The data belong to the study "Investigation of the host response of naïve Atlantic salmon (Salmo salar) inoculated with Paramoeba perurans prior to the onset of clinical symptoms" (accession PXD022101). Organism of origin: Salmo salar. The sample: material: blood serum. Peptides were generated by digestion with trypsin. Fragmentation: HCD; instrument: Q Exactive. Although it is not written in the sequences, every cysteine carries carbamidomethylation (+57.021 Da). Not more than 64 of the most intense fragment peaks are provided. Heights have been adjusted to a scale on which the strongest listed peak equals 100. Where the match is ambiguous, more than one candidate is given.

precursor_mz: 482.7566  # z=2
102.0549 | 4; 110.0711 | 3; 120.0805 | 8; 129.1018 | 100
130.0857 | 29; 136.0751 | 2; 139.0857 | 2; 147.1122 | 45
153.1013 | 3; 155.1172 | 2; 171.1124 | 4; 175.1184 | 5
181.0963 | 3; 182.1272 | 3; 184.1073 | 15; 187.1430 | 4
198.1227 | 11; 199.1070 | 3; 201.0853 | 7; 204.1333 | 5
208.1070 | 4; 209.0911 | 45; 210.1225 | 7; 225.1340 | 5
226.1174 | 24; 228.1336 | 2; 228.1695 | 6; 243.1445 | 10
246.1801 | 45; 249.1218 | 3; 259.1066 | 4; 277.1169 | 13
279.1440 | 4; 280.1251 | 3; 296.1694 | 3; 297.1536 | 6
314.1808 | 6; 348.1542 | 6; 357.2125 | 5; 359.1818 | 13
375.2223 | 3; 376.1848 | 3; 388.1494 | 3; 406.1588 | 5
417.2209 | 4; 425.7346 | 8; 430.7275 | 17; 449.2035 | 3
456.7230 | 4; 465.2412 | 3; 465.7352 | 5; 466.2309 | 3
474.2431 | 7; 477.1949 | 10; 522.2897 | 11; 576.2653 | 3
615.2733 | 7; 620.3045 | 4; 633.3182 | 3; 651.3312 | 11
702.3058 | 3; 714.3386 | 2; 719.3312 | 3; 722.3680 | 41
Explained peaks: 147.1122 (y1 +K); 246.1801 (y2 +V); 375.2223 (y3 +E); 522.2897 (y4 +F); 651.3312 (y5 +E); 722.3680 (y6 +A); 425.7346 (y7++ +K); 243.1445 (b2 +NK); 314.1808 (b3 +A); 719.3312 (b6 +EFE); 129.1018 (y1-H2O); 130.0857 (y1-NH3); 228.1695 (y2-H2O); 357.2125 (y3-H2O); 633.3182 (y5-H2O); 417.2209 (y7-NH3++); 225.1340 (b2-H2O); 226.1174 (b2-NH3); 296.1694 (b3-H2O); 297.1536 (b3-NH3); 702.3058 (b6-NH3); 474.2431 (p-NH3++); 201.0853 (int AE); 249.1218 (int EF-CO); 259.1066 (int EF-H2O); 277.1169 (int EF); 348.1542 (int AEF); 376.1848 (int FEV); 388.1494 (int EFE-H2O); 406.1588 (int EFE); 477.1949 (int AEFE); 102.0549 (imm. E); 120.0805 (imm. F)
Putative IDs:
* NKAEFEVK: firm
PTMs: none
Molecular formula: C43H69N11O14
Theoretical neutral mass: 963.5025 Da
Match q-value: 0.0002
Protein: Complement C5 isoform X1 (c5, A0A1S3PRG9)
Species: Salmo salar
Neutral mass: 963.499 Da
Order not fixed by the main ion series: none